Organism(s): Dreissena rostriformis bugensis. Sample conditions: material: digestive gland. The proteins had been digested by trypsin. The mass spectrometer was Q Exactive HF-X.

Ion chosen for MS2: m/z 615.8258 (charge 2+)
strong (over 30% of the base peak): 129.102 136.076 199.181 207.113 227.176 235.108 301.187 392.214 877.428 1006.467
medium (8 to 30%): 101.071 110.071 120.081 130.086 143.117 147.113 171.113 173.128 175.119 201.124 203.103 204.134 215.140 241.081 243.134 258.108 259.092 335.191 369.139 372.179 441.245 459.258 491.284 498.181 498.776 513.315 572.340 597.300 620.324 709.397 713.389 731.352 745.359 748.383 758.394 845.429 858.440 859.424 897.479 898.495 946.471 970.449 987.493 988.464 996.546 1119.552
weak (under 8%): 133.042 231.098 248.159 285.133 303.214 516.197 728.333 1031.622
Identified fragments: y1 +K = 147.113, y2 +G = 204.134, y3 +P = 301.187, y5 +GT = 459.258, y6 +I = 572.340, y7 +H = 709.397, y9 +ST = 897.479, y10 +V = 996.546, y10++ = 498.776, b2 +AY = 235.108, y1-H2O = 129.102, y1-NH3 = 130.086, y5-H2O = 441.245, a2 = 207.113, imm. H = 110.071, imm. Y = 136.076
Rank 1: AYVSTHIGTPGK
P(correct): 0.99
Close rivals: -
Modified residues: none
Formula: C55H87N15O17
Calculated monoisotopic mass: 1229.6404 Da
Matched intensity: 32%
Cleavages seen: 8 of 11
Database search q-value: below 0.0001
From protein: Eukaryotic translation initiation factor 3 subunit F (DPMN_113388, A0A9D4KHF3)